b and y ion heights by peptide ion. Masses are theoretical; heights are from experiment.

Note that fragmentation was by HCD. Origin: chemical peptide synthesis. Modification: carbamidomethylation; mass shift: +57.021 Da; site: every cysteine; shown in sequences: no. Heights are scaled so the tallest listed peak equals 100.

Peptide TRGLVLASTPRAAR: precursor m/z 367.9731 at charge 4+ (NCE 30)
	158.092=2% b3++
	175.119=18% y1+
	246.156=1% y2+
	258.156=3% b2+
	277.159=7% y8+++
	285.677=5% y5++
	315.178=8% b3+
	317.193=2% y3+
	336.201=3% y6++
	379.717=31% y7++
	415.236=100% y8++
	428.262=42% b4+
	432.258=3% b13+++
	450.269=2% b9++
	471.778=61% y9++
	521.312=3% y10++
	527.330=38% b5+
	570.347=2% y5+
	640.414=5% b6+

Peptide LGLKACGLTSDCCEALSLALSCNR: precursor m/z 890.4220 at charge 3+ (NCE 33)
	171.113=5% b2+
	175.119=19% y1+
	284.197=5% b3+
	289.162=7% y2+
	412.292=4% b4+
	449.193=17% y3+
	457.760=5% b9++
	483.329=6% b5+
	536.225=61% y4+
	558.790=4% b11++
	643.360=11% b6+
	649.309=55% y5+
	700.381=12% b7+
	720.346=90% y6+
	813.465=23% b8+
	818.860=3% b15++
	833.430=50% y7+
	914.513=12% b9+
	920.462=100% y8+
	1001.545=5% b10+
	1033.546=41% y9+
	1104.583=29% y10+
	1116.572=15% b11+
	1233.626=10% y11+
	1276.602=7% b12+
	1393.656=6% y12+

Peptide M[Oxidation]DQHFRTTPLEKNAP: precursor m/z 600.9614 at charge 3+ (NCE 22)
	116.071=67% y1+
	517.230=67% b8++
	843.407=100% b14++

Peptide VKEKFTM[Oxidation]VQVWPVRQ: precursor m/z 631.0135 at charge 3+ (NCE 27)
	147.076=5% y1+
	228.171=8% b2+
	250.153=10% y4++
	303.178=4% y2+
	343.193=12% y5++
	357.213=3% b3+
	402.246=3% y3+
	440.733=7% b7++
	456.756=1% y7++
	485.308=2% b4+
	490.268=10% b8++
	499.299=100% y4+
	554.297=35% b9++
	603.831=25% b10++
	632.377=2% b5+
	685.378=71% y5+
	696.871=10% b11++
	733.424=1% b6+
	767.914=2% y12++
	784.446=42% y6+
	832.435=13% y13++
	880.460=7% b7+
	896.482=4% y14++
	912.505=11% y7+
	979.528=8% b8+
	1011.573=3% y8+
	1107.587=5% b9+
	1206.655=7% b10+

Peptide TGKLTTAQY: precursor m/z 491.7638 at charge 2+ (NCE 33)
	159.076=8% b2+
	182.081=100% y1+
	287.171=16% b3+
	301.679=3% b6++
	310.140=14% y2+
	337.198=6% b7++
	400.255=24% b4+
	441.240=4% y8++
	501.303=22% b5+
	602.351=30% b6+
	673.388=42% b7+
	801.446=13% b8+
	824.451=2% y7+
	881.473=3% y8+

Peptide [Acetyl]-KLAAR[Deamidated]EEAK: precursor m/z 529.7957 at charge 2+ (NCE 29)
	147.113=21% y1+
	171.113=100% b1+
	218.150=37% y2+
	284.197=71% b2+
	347.193=12% y3+
	355.234=27% b3+
	426.271=10% b4+
	444.743=11% y8++
	476.235=39% y4+
	633.320=14% y5+
	704.357=53% y6+
	775.394=87% y7+
	841.441=10% b7+
	888.479=89% y8+